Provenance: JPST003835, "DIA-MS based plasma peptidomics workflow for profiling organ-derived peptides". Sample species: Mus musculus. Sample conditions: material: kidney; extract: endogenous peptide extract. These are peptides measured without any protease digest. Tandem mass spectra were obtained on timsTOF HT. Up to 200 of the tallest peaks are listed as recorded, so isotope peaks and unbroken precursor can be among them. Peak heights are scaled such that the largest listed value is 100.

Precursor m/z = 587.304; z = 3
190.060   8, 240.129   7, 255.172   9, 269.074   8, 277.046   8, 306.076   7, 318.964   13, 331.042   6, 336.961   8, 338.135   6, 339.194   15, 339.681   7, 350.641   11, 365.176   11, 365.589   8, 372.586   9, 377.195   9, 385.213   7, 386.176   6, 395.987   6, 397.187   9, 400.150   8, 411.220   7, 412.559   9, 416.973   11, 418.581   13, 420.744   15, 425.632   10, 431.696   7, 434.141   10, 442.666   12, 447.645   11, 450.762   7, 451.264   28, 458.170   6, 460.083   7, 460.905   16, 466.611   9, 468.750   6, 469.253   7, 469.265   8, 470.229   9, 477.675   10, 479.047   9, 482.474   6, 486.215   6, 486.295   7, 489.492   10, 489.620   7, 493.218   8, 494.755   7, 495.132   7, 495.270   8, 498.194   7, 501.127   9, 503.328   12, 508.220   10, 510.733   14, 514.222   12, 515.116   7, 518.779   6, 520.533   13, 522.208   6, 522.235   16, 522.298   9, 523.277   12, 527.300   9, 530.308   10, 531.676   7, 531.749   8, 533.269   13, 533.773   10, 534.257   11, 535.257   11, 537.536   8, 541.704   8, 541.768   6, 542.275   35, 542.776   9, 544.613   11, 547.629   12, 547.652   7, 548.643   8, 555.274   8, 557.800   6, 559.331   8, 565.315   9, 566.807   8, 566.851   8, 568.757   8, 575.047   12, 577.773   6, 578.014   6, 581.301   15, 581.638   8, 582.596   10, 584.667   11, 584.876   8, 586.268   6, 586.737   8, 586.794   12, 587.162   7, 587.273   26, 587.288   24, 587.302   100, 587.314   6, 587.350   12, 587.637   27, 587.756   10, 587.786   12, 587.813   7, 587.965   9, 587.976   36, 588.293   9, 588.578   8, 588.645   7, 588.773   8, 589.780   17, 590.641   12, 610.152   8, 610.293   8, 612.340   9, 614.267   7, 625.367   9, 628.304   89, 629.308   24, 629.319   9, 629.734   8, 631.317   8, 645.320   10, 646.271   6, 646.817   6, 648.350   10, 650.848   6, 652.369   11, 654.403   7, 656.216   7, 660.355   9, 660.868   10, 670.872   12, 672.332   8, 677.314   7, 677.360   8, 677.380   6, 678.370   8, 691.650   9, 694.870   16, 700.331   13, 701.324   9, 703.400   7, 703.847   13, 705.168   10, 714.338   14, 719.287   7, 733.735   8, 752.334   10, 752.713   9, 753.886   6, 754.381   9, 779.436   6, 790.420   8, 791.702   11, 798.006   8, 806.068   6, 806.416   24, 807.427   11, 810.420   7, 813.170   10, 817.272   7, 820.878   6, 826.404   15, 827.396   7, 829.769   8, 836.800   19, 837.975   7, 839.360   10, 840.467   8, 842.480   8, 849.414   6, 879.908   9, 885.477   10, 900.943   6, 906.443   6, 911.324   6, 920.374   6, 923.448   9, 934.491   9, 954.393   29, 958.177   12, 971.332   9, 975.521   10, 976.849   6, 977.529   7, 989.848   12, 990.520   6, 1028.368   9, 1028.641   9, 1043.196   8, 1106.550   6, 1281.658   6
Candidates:
1. LERGGDPTKEPEPVVH: probable
Mods: none; Elemental formula: C76H122N22O26; Calculated monoisotopic mass: 1758.8901 Da; Backbone bonds with an ion: 6 of 15; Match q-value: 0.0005; Protein's organism: Mus musculus; Order not shown by the fragments: L1-D6, P7-T8, P11-E12, V14-H16
Ion assignments: 386.176 [RGGD internal], 451.264 [y4], 468.750 [b9-18^2+], 469.253 [b9-18^2+ isotope], 495.270 [b5-18], 533.269 [b10-18^2+], 533.773 [b10-18^2+ isotope], 542.275 [b10^2+], 542.776 [b10^2+ isotope], 557.800 [y10-18^2+], 566.807 [y10^2+], 581.301 [prec-18^3+], 581.638 [prec-18^3+ isotope], 587.302 [prec^3+], 587.637 [prec^3+ isotope], 610.293 [b6-18], 628.304 [b6], 629.308 [b6 isotope], 646.817 [b12-17^2+], 672.332 [y13-18^2+], 677.360 [y6], 703.847 [b13^2+], 806.416 [y7], 826.404 [b8], 934.491 [y8]